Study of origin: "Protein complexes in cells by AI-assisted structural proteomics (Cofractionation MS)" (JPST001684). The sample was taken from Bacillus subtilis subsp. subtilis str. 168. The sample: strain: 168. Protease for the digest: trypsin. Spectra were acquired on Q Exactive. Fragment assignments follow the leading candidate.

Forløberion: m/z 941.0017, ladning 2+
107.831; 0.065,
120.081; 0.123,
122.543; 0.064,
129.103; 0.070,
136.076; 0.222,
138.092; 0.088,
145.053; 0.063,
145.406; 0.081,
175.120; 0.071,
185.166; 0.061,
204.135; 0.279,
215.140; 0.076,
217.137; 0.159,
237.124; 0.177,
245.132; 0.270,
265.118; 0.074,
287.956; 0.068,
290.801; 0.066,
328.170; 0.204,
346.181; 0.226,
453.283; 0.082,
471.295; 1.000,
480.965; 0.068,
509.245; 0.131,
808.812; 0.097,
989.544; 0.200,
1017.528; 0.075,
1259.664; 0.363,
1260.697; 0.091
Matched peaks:
471.30 y5
204.14 y2
245.13 b2
346.18 b3
136.08 immonium Y
328.17 b3-H2O
989.54 y10
237.12 internal TY-CO
217.14 a2
509.25 b4
120.08 immonium F
215.14 internal LT
265.12 internal TY
129.10 y1-H2O
First choice: MLTYIGNVTVNGFPGIGK, probable
Modifications: none
Chemical formula: C86H137N21O24S
Precursor error: +1.2 ppm
Bond coverage: 6 of 17
From protein: Pyruvate carboxylase (pyc, Q9KWU4)
Taxon: Bacillus subtilis
Measured neutral mass: 1879.989 Da